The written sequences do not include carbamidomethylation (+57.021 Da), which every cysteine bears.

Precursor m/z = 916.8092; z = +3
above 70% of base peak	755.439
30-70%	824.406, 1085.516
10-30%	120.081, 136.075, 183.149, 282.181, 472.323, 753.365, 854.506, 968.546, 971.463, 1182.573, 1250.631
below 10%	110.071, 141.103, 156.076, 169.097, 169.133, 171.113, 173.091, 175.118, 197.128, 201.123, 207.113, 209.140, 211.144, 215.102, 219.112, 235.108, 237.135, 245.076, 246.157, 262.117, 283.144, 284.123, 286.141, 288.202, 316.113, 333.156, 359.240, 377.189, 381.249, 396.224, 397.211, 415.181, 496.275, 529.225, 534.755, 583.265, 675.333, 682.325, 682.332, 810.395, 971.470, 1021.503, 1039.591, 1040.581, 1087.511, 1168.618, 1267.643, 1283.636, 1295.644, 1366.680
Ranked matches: {"HVAM[+15.9949]QVAAFNPIAVDEANVPADILAR": 0.99}
PTMs: oxidation on M4 | Theoretical neutral mass: 2747.4065 Da | Mass error: -0.3 ppm | Bonds covered: 20 of 25 | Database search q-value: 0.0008 | Observed mass: 2747.406 Da
Peak labels: 175.118 (y1) | 246.157 (y2) | 359.240 (y3) | 472.323 (y4) | 755.439 (y7) | 854.506 (y8) | 968.546 (y9) | 1039.591 (y10) | 1168.618 (y11) | 1283.636 (y12) | 237.135 (b2) | 583.265 (b5) | 682.332 (b6) | 753.365 (b7) | 377.189 (b7²⁺) | 824.406 (b8) | 971.470 (b9) | 1085.516 (b10) | 1182.573 (b11) | 1295.644 (b12) | 1366.680 (b13) | 333.156 (b6-NH3²⁺) | 534.755 (b10-NH3²⁺) | 675.333 (b13-NH3²⁺) | 209.140 (a2) | 141.103 (internal PA-CO) | 169.097 (internal PA) | 169.133 (internal VP-CO) | 171.113 (internal VA) | 183.149 (internal PI-CO) | 197.128 (internal VP) | 211.144 (internal PI) | 215.102 (internal VD) | 219.112 (internal AF) | 245.076 (internal DE) | 262.117 (internal FN) | 282.181 (internal PIA) | 284.123 (internal PAD) | 286.141 (internal AVD) | 316.113 (internal DEA) | 381.249 (internal PIAV) | 396.224 (internal NPIA) | 415.181 (internal AVDE) | 496.275 (internal PIAVD) | 110.071 (H immonium) | 120.081 (F immonium)

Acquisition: Enzyme used for proteolysis: trypsin. Which instrument? Q Exactive. Fragments with a clear isotope pattern were recalculated as singly charged ions.